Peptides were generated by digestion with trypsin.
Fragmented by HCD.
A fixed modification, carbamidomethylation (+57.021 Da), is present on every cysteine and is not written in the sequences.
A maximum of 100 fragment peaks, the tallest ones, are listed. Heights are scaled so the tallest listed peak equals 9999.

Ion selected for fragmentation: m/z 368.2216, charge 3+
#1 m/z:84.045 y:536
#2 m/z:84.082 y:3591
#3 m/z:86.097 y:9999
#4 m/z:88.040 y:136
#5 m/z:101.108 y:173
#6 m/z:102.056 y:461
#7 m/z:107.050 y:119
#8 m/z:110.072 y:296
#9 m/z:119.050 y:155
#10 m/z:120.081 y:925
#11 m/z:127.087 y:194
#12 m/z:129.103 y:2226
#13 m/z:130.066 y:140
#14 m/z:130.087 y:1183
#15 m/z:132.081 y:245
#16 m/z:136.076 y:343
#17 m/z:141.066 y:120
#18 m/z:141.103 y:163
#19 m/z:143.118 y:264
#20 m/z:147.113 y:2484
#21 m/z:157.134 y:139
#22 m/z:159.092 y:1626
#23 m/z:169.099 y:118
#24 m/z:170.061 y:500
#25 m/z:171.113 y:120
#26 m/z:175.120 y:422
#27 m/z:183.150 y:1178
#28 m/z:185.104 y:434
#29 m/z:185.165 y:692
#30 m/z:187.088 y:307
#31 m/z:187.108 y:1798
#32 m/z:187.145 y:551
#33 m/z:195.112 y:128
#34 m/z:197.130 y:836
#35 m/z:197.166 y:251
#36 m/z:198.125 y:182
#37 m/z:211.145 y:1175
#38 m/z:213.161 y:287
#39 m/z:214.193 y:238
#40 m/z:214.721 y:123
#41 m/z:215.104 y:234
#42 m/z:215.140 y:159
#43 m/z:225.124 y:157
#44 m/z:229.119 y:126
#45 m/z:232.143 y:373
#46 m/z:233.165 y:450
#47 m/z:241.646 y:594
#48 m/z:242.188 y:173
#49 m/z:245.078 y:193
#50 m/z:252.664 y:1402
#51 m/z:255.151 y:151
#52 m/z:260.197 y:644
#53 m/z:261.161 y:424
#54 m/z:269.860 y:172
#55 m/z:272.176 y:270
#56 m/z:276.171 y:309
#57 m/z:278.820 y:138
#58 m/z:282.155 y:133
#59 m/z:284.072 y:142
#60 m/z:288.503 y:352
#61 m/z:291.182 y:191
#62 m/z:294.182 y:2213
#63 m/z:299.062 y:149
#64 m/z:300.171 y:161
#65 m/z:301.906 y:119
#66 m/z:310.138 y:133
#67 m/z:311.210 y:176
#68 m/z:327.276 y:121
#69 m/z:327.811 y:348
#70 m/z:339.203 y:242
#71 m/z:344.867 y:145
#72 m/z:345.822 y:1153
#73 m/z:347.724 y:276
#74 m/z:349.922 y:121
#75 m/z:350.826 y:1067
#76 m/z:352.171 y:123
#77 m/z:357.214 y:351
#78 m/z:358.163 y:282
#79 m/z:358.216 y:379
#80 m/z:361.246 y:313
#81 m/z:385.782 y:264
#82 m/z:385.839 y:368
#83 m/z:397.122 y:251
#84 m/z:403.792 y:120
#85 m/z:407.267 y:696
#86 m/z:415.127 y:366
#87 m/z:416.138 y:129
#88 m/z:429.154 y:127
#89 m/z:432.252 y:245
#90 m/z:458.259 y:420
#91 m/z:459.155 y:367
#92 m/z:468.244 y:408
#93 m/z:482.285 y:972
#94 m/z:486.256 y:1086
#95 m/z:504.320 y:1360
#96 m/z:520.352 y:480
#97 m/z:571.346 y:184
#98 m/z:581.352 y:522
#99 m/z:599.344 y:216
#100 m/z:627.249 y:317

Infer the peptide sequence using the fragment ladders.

Since the precursor at m/z 368.2216 has charge 3+, its neutral mass is 1101.643 Da.

Beginning at water plus a proton (19.018), read the y ions from the C-terminus:
y1 147.113: +128.095 = K
y2 294.182: +147.069 = F
y3 407.267: +113.085 = L/I
y4 504.320: +97.053 = P
Intact peptide (MH+) less the final y ion: 598.33 = a gap that this step does not resolve

The b series is read from the N-terminus and starts from a proton (1.007):
b2 242.188: +241.181 = a gap consistent with K + L/I
b3 357.214: +115.026 = D
b4 486.256: +129.042 = E
b5 599.344: +113.088 = L/I

These singly charged ions give only part of the sequence: <241.181>DELPLFK. Each L may be isoleucine.

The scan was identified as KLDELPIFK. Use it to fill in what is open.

KL weighs 241.179, for the gap of 241.181.
Whole peptide: calculated 1101.643 Da, measured 1101.643.

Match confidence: 0.99
Labelled peaks:
- 84.045: E-H2O immonium
- 84.082: K-NH3 immonium
- 86.097: L/I immonium
- 88.040: D immonium
- 101.108: a1
- 102.056: E immonium
- 120.081: F immonium
- 129.103: y1-H2O
- 130.087: y1-NH3
- 147.113: y1
- 214.193: a2
- 242.188: b2
- 252.664: y4++
- 276.171: y2-H2O
- 294.182: y2
- 300.171: b5++
- 339.203: b3-H2O
- 357.214: b3
- 358.163: internal LDE
- 358.216: internal PIF
- 407.267: y3
- 458.259: a4
- 468.244: b4-H2O
- 486.256: b4
- 504.320: y4
- 571.346: a5
- 599.344: b5